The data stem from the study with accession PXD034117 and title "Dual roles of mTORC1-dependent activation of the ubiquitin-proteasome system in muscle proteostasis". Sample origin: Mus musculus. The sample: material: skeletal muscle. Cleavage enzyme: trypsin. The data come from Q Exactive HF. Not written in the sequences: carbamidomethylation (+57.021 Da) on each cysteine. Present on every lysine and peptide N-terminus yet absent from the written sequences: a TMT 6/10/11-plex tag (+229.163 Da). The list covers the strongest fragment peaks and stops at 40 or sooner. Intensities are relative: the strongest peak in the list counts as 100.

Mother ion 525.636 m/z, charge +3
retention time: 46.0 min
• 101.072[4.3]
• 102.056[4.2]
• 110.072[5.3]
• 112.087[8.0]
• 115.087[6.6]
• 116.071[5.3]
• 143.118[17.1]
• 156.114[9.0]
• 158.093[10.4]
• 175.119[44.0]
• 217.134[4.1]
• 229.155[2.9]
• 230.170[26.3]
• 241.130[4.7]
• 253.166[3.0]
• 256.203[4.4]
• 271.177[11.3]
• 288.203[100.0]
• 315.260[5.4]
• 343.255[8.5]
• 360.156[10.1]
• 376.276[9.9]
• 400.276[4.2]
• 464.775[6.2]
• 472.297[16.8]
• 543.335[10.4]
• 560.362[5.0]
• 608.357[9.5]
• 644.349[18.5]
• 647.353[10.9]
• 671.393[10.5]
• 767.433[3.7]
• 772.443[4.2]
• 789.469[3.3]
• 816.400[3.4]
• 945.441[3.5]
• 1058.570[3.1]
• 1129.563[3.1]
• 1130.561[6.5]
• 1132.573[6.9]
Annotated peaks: 175.119 (y1), 288.203 (y2), 647.353 (y5), 343.255 (b1), 472.297 (b2), 543.335 (b3), 671.393 (b4), 772.443 (b5), 464.775 (b6^2), 644.349 (b9^2), 158.093 (y1-NH3), 271.177 (y2-NH3), 315.260 (a1), 360.156 (PFD internal), 101.072 (Q immonium), 102.056 (E immonium), 112.087 (R-NH3 immonium), 230.170 (intact tag)
Putative peptide: LEAQTRPFDIR
Reliability: 99%
Modifications: only the fixed ones
Theoretical neutral mass: 1573.8779 Da
Cleavages seen: 8 of 10
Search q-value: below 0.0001
Precursor neutral mass: 1573.886 Da
Residues the ladder does not order: P7-D9